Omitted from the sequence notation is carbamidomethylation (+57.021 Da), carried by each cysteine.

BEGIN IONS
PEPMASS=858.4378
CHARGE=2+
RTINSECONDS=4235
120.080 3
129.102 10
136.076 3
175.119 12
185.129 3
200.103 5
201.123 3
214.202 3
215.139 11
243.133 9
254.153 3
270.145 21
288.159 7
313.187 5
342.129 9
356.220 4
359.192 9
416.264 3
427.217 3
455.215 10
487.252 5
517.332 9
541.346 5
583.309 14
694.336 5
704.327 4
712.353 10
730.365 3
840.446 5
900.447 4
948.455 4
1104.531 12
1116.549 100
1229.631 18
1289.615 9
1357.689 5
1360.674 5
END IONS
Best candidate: SSLAQLPALMQESGQR - 90%
Mods: none
Explained intensity: 61%
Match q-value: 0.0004
Measured neutral mass: 1714.861 Da
Residues whose order the peaks leave open: S1-L3, P7-A8, L9-M10, Q11-Q15
Labelled peaks: 1116.549 -> y10 | 270.145 -> b3-18 | 1229.631 -> y11 | 583.309 -> b6-17 | 175.119 -> y1 | 359.192 -> b4 | 288.159 -> b3 | 313.187 -> internal-LAQ | 1357.689 -> y12 | 200.103 -> internal-AQ | 487.252 -> b5 | 704.327 -> y6 | 948.455 -> y8 | 185.129 -> internal-LA | 201.123 -> internal-SL

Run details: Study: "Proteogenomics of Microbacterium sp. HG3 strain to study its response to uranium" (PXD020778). The material is from Microbacterium sp. The sample: strain: HG3. Protein cleavage by trypsin. These spectra were measured on Q Exactive HF.